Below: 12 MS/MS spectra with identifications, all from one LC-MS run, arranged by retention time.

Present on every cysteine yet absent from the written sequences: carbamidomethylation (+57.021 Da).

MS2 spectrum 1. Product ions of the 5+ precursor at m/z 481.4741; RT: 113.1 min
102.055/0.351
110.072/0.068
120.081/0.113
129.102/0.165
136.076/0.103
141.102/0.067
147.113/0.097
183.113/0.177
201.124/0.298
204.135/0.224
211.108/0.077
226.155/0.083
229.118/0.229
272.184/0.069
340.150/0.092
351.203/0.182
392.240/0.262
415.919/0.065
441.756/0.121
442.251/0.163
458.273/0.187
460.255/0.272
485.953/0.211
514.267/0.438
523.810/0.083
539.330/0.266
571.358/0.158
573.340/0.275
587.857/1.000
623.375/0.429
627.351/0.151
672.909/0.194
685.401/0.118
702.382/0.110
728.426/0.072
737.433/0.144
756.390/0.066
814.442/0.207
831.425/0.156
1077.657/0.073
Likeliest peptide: KPFSIEEVEVAPPKAHEVRIK
Chance of being right: 0.99
Peak annotations: 102.055 is imm. E | 110.072 is imm. H | 120.081 is imm. F | 129.102 is y1-H2O | 147.113 is y1 | 183.113 is int(SI-H2O) | 201.124 is int(SI) | 211.108 is int(EV-H2O) | 226.155 is b2 | 229.118 is int(EV) | 392.240 is y10+++ | 415.919 is y11+++ | 460.255 is b4 | 539.330 is y9++ | 573.340 is b5 | 587.857 is y10++ | 623.375 is y11++ | 672.909 is y12++ | 702.382 is b6 | 728.426 is y13-H2O++ | 737.433 is y13++ | 831.425 is b7 | 1077.657 is y9

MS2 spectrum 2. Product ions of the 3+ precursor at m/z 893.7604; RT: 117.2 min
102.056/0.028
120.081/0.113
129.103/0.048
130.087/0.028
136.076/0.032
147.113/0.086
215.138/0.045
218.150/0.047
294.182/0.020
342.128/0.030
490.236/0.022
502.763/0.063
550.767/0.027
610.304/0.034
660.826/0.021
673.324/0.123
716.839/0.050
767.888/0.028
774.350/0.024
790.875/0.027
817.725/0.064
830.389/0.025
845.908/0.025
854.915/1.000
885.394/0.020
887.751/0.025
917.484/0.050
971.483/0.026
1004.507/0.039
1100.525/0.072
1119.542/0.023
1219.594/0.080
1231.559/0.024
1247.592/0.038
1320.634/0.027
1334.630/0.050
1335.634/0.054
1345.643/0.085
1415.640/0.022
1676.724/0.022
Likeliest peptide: LDDRVATEAEFSPEDSPSVRMEAK
Chance of being right: 0.90
Peak annotations: 102.056 is imm. E | 120.081 is imm. F | 129.103 is y1-H2O | 130.087 is y1-NH3 | 147.113 is y1 | 218.150 is y2 | 342.128 is int(PED) | 502.763 is y9++ | 550.767 is b10++ | 673.324 is y12++ | 716.839 is y13++ | 817.725 is y22+++ | 887.751 is prec-H2O+++ | 917.484 is y8 | 971.483 is b9 | 1004.507 is y9 | 1100.525 is b10 | 1119.542 is y10 | 1219.594 is a11 | 1231.559 is b22++ | 1247.592 is b11 | 1334.630 is b12 | 1335.634 is b12 13C | 1345.643 is y12 | 1415.640 is y13-NH3

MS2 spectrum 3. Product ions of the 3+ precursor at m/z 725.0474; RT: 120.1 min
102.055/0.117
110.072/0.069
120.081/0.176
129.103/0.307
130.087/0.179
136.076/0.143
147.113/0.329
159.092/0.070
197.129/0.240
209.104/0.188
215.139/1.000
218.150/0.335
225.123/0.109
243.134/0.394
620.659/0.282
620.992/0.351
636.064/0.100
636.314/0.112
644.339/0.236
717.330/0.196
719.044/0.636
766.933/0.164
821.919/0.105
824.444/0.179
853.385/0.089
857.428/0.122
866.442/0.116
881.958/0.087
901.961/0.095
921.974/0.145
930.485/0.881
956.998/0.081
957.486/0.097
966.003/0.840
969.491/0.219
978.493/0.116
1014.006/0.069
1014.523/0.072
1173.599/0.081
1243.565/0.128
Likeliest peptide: EIAPDDYERINRQLIEAK
Chance of being right: 0.90
Peak annotations: 102.055 is a1 | 129.103 is y1-H2O | 130.087 is y1-NH3 | 136.076 is imm. Y | 147.113 is y1 | 215.139 is a2 | 218.150 is y2 | 225.123 is b2-H2O | 243.134 is b2 | 620.659 is y15+++ | 620.992 is y15+++ 13C | 644.339 is y16+++ | 719.044 is prec-H2O+++ | 766.933 is y12++ | 824.444 is y13++ | 857.428 is b14++ | 881.958 is y14++ | 921.974 is y15-NH3++ | 930.485 is y15++ | 956.998 is y16-H2O++ | 957.486 is y16-NH3++ | 966.003 is y16++ | 969.491 is b16-H2O++ | 978.493 is b16++ | 1014.006 is b17++

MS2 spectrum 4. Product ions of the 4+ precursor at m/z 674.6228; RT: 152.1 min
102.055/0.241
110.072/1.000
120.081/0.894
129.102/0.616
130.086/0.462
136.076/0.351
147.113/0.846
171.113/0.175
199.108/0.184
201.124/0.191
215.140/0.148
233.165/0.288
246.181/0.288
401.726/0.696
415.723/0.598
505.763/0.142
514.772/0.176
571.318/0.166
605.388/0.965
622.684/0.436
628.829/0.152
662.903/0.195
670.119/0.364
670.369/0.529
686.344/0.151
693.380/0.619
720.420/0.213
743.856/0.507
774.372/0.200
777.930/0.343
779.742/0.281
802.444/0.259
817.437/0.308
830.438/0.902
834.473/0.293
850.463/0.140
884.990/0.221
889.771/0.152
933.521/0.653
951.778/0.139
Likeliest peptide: HRALSQHPTLN[Deamidated]DDLPNRIISGLVK
Chance of being right: 0.90
Peak annotations: 110.072 is imm. H | 129.102 is y1-H2O | 130.086 is y1-NH3 | 147.113 is y1 | 171.113 is int(GL) | 199.108 is int(PT) | 201.124 is int(LS) | 215.140 is int(TL) | 246.181 is y2 | 415.723 is b7++ | 505.763 is b9-H2O++ | 514.772 is b9++ | 571.318 is b10++ | 605.388 is y11++ | 622.684 is y17+++ | 628.829 is b11++ | 662.903 is y12++ | 670.119 is prec-H2O++++ | 670.369 is prec-NH3++++ | 686.344 is b12++ | 693.380 is b6 | 720.420 is y13++ | 743.856 is b13++ | 777.930 is y14++ | 779.742 is b21+++ | 802.444 is a7 | 817.437 is b22+++ | 830.438 is b7 | 834.473 is y15++ | 850.463 is b23+++ | 884.990 is y16++ | 933.521 is y17++

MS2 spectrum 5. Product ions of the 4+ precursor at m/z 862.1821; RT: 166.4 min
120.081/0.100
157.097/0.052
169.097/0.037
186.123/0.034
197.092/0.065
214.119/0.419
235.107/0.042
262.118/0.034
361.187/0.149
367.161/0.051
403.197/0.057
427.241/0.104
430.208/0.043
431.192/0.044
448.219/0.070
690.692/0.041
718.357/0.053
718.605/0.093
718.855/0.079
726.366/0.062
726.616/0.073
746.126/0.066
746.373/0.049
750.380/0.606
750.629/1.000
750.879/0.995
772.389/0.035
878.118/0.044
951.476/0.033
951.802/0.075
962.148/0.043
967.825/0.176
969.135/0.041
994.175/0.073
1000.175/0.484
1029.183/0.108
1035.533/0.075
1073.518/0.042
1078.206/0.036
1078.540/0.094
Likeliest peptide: VNFSPPGDTNSLFPGTWYLERVDEQHRRK
Chance of being right: 0.90
Peak annotations: 120.081 is imm. F | 186.123 is a2 | 197.092 is b2-NH3 | 214.119 is b2 | 361.187 is b3 | 367.161 is int(PPGD) | 403.197 is int(FPGT) | 427.241 is y6++ | 430.208 is b4-H2O | 431.192 is b4-NH3 | 448.219 is b4 | 690.692 is y16+++ | 718.357 is int(PGTWYL) | 878.118 is y21+++ | 951.476 is y7-NH3 | 967.825 is y24+++ | 1000.175 is y25+++ | 1029.183 is y26+++ | 1035.533 is y16++ | 1078.206 is y27+++ | 1078.540 is y27+++ 13C

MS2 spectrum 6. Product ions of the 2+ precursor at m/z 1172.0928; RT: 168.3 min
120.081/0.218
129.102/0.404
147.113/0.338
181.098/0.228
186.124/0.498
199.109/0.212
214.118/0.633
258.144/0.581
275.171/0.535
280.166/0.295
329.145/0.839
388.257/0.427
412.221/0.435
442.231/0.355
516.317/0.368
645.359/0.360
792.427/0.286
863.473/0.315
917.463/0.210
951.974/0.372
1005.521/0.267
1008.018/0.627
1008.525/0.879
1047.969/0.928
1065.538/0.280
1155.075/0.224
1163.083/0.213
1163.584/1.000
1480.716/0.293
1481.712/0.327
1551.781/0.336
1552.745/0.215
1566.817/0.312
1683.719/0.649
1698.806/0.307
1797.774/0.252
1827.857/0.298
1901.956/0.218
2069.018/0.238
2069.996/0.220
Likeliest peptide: NVDLSTFYQNRAAAFEQLQK
Chance of being right: 0.99
Peak annotations: 120.081 is imm. F | 129.102 is y1-H2O | 147.113 is y1 | 186.124 is a2 | 214.118 is b2 | 258.144 is y2-NH3 | 275.171 is y2 | 329.145 is b3 | 388.257 is y3 | 442.231 is b4 | 516.317 is y4 | 645.359 is y5 | 792.427 is y6 | 863.473 is y7 | 917.463 is y8-NH3 | 1005.521 is y9 | 1008.018 is y17++ | 1008.525 is y17++ 13C | 1065.538 is y18++ | 1163.083 is prec-H2O++ | 1163.584 is prec-NH3++ | 1480.716 is b13 | 1481.712 is b13 13C | 1551.781 is b14 | 1566.817 is y13 | 1698.806 is b15 | 1827.857 is b16 | 1901.956 is y16 | 2069.018 is b18

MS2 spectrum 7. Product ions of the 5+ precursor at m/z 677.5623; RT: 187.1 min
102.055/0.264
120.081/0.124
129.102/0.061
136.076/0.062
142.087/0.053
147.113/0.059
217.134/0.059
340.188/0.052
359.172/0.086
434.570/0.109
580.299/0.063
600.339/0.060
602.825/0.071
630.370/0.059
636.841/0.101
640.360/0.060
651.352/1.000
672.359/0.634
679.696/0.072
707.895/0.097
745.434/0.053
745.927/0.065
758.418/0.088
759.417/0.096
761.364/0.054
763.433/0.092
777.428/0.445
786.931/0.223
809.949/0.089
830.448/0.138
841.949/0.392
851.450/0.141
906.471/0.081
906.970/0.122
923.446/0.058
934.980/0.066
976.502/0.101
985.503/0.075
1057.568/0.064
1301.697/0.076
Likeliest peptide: GRM[Oxidation]TLADIERIAPLEEGTLPFNLAEAQRQK
Chance of being right: 0.99
Peak annotations: 102.055 is imm. E | 120.081 is imm. F | 129.102 is y1-H2O | 147.113 is y1 | 340.188 is int(PLE) | 359.172 is int(PFN) | 434.570 is y11+++ | 580.299 is b10++ | 602.825 is y10++ | 630.370 is y5 | 636.841 is b11++ | 651.352 is y11++ | 672.359 is b12++ | 707.895 is y12++ | 758.418 is y13++ | 759.417 is y6 | 761.364 is b7 | 777.428 is b14++ | 786.931 is y14++ | 830.448 is y7 | 841.949 is b15++ | 851.450 is y15++ | 906.471 is b16++ | 906.970 is y16-H2O++ | 934.980 is b17++ | 976.502 is b18-H2O++ | 985.503 is b18++ | 1057.568 is y9 | 1301.697 is y11

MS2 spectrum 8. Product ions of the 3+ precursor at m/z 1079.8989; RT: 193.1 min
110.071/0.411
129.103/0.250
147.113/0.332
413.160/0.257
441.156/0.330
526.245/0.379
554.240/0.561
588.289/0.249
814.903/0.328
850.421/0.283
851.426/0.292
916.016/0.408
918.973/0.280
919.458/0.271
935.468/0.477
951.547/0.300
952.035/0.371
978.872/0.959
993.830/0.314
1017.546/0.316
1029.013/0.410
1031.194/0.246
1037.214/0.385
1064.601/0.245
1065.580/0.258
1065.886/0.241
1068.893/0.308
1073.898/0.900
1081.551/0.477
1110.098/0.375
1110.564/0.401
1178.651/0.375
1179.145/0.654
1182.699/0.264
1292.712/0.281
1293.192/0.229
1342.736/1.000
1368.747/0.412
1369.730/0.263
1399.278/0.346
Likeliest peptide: MGDHLTNLHRLGGPEAGLGEYLFERLTLK
Chance of being right: 0.90
Peak annotations: 110.071 is imm. H | 129.103 is y1-H2O | 147.113 is y1 | 413.160 is a4 | 441.156 is b4 | 526.245 is a5 | 554.240 is b5 | 588.289 is b10++ | 814.903 is b15++ | 850.421 is b16++ | 935.468 is b18++ | 978.872 is y26+++ | 1073.898 is prec-H2O+++ | 1110.098 is y20++ | 1178.651 is y21++ | 1179.145 is y21++ 13C | 1182.699 is y9 | 1342.736 is y24++ | 1368.747 is y11 | 1399.278 is y25++

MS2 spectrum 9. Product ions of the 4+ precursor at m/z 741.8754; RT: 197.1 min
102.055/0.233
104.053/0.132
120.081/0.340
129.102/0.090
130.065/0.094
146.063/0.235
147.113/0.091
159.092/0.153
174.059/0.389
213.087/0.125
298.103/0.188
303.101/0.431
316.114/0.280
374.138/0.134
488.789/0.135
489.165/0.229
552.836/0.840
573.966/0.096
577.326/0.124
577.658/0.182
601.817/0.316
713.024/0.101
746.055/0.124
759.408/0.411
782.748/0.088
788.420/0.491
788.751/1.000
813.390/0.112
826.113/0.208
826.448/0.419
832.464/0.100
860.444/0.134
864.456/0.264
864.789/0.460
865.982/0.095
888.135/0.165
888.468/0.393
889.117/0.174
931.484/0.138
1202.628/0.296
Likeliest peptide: [Acetyl]-MEADLSGFNIDAPRWDQRTFLGRVK
Chance of being right: 0.90
Peak annotations: 102.055 is imm. E | 104.053 is imm. M | 120.081 is imm. F | 129.102 is y1-H2O | 146.063 is a1 | 147.113 is y1 | 159.092 is imm. W | 174.059 is b1 | 298.103 is int(EAD-H2O) | 303.101 is b2 | 316.114 is int(EAD) | 374.138 is b3 | 489.165 is b4 | 552.836 is y9++ | 577.326 is y14+++ | 577.658 is y14+++ 13C | 759.408 is y19+++ | 788.420 is y20+++ | 788.751 is y20+++ 13C | 826.113 is y21+++ | 826.448 is y21+++ 13C | 864.456 is y22+++ | 864.789 is y22+++ 13C | 888.135 is y23+++ | 888.468 is y23+++ 13C

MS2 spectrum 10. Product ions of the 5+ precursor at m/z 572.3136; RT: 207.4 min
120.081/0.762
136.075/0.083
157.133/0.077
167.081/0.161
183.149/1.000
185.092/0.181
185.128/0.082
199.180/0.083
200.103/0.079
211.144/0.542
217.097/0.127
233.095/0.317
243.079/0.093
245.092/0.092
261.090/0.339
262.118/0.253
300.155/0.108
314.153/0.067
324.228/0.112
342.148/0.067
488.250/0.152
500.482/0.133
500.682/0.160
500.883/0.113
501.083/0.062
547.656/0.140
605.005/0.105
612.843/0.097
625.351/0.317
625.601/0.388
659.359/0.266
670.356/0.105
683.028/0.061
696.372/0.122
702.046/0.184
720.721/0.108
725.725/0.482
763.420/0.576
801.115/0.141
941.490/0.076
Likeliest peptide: EMVPIIAQYGDVLVRNLRREAETGK
Chance of being right: 0.90
Peak annotations: 136.075 is imm. Y | 233.095 is a2 | 243.079 is b2-H2O | 261.090 is b2 | 324.228 is int(PII) | 342.148 is b3-H2O | 500.482 is y22^5 | 500.682 is y22^5 13C | 500.883 is y22^5 13C2 | 501.083 is y22^5 13C3 | 547.656 is y14+++ | 605.005 is y16+++ | 659.359 is y17+++ | 702.046 is y18+++ | 725.725 is y19+++ | 763.420 is y20+++ | 801.115 is y21+++

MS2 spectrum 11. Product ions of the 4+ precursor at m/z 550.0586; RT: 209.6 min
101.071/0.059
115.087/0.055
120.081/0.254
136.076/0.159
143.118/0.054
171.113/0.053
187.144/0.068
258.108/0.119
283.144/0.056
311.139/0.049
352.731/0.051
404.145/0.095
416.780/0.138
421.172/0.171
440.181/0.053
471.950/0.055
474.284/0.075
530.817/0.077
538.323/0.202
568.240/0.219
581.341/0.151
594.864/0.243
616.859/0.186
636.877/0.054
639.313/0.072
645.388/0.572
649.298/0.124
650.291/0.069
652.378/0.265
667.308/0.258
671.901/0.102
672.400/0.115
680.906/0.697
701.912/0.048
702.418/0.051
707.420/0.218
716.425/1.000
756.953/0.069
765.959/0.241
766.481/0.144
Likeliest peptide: QEYFVVAATLQDIIRRFK
Chance of being right: 0.99
Peak annotations: 101.071 is a1 | 120.081 is imm. F | 136.076 is imm. Y | 143.118 is int(VA-CO) | 171.113 is int(VA) | 258.108 is b2 | 283.144 is int(YF-CO) | 311.139 is int(YF) | 404.145 is b3-NH3 | 416.780 is y6++ | 421.172 is b3 | 440.181 is int(EYF) | 538.323 is y8++ | 568.240 is b4 | 594.864 is y9++ | 636.877 is y10-NH3++ | 639.313 is a5 | 645.388 is y10++ | 649.298 is b5-H2O | 667.308 is b5 | 671.901 is y11-H2O++ | 672.400 is y11-NH3++ | 680.906 is y11++ | 707.420 is y12-H2O++ | 716.425 is y12++ | 756.953 is y13-H2O++ | 765.959 is y13++

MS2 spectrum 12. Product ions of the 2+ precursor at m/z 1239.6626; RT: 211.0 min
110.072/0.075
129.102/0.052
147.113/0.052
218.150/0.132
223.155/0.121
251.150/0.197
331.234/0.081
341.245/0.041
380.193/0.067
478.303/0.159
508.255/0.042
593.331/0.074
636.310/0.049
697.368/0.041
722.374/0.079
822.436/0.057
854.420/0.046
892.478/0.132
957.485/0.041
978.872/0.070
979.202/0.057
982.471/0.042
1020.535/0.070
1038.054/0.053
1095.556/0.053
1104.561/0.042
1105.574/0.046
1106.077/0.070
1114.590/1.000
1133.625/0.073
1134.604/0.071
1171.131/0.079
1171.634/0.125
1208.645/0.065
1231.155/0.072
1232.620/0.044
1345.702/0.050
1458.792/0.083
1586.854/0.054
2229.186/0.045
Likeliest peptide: HLPGPQQQAFQLLQGLEDFIAK
Chance of being right: 0.99
Peak annotations: 110.072 is imm. H | 129.102 is y1-H2O | 147.113 is y1 | 218.150 is y2 | 223.155 is a2 | 251.150 is b2 | 331.234 is y3 | 380.193 is int(PGPQ) | 478.303 is y4 | 508.255 is int(PGPQQ) | 593.331 is y5 | 636.310 is int(PGPQQQ) | 722.374 is y6 | 822.436 is b15++ | 892.478 is y8 | 957.485 is b9 | 1020.535 is y9 | 1104.561 is b10 | 1105.574 is b10 13C | 1106.077 is y20-NH3++ | 1114.590 is y20++ | 1133.625 is y10 | 1171.131 is y21++ | 1171.634 is y21++ 13C | 1231.155 is prec-NH3++ | 1232.620 is b11 | 1345.702 is b12 | 1458.792 is b13 | 1586.854 is b14

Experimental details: Taxonomy: Homo sapiens. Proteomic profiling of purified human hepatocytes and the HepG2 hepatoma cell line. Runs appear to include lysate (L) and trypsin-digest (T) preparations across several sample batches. Enzymatic digestion was performed using trypsin. Dissociation method: HCD.